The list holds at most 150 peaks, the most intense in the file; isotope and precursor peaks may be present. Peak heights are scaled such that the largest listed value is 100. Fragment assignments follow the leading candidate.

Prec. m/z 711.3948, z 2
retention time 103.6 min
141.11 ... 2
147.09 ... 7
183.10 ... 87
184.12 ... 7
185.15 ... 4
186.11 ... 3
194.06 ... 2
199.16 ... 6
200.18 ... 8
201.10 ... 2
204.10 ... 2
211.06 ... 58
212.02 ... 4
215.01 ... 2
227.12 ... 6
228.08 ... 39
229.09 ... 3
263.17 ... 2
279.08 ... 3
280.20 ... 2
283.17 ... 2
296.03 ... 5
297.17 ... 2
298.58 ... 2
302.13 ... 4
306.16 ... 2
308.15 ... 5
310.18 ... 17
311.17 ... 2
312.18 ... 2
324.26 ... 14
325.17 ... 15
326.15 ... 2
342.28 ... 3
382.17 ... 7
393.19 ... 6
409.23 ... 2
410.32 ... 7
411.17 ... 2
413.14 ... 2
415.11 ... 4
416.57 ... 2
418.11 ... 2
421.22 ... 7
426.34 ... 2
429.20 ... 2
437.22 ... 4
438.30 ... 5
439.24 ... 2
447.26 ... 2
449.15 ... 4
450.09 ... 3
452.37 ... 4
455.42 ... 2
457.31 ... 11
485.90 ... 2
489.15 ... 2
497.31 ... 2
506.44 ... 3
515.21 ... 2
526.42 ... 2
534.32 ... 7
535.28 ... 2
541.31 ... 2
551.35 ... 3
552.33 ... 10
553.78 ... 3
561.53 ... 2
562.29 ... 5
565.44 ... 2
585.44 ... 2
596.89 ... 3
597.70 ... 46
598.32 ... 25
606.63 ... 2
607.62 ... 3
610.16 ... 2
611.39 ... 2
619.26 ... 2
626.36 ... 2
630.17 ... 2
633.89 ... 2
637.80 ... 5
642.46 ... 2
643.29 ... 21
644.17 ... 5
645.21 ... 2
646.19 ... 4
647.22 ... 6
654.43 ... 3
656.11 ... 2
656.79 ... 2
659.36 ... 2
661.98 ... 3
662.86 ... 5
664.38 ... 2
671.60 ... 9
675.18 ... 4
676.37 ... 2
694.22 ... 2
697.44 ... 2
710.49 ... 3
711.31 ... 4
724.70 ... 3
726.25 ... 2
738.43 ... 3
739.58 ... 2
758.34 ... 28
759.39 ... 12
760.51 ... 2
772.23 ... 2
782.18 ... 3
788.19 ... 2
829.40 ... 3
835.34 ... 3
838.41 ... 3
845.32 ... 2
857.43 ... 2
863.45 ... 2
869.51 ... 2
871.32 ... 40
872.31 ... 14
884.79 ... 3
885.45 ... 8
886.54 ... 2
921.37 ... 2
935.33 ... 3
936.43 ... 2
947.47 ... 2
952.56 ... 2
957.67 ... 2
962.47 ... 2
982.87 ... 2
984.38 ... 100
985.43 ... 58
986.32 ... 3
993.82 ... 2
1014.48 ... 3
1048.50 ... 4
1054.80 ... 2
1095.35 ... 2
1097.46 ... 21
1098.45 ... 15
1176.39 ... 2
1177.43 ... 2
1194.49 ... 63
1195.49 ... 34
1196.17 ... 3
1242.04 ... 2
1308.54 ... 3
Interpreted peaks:
m/z 147.09: y1
m/z 310.18: y2
m/z 457.31: y3
m/z 643.29: y4
m/z 758.34: y5
m/z 871.32: y6
m/z 984.38: y7
m/z 1097.46: y8
m/z 1194.49: y9
m/z 597.70: y9++
m/z 228.08: b2
m/z 325.17: b3
m/z 438.30: b4
m/z 551.35: b5
m/z 211.06: b2-NH3
m/z 308.15: b3-NH3
m/z 421.22: b4-NH3
m/z 534.32: b5-NH3
m/z 200.18: a2
m/z 410.32: a4
m/z 535.28: b5-NH3 isotope
m/z 644.17: y4 isotope
m/z 759.39: y5 isotope
m/z 872.31: y6 isotope
m/z 985.43: y7 isotope
m/z 1098.45: y8 isotope
m/z 1195.49: y9 isotope
Suggested sequence: LNPILLDWFYK
Confidence in the match: firm
Mods: none | Molecular formula: C72H104N14O16 | Error: -0.3 ppm | Share of listed intensity explained: 58% | Cleavages seen: 9 of 10 | Species: Filifactor alocis | Precursor neutral mass: 1420.775 Da

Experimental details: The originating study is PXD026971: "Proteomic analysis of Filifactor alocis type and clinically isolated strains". Source organism: Filifactor alocis. Conditions of this sample: material: cells; medium: fastidious anaerobe agar; time: 3 days; extract: tryptic digest (PreOmics iST). Proteins were cut into peptides with trypsin. Mass spectrometer Orbitrap Fusion, fragmentation HCD. Expect fragment mass errors of up to 0.5 m/z.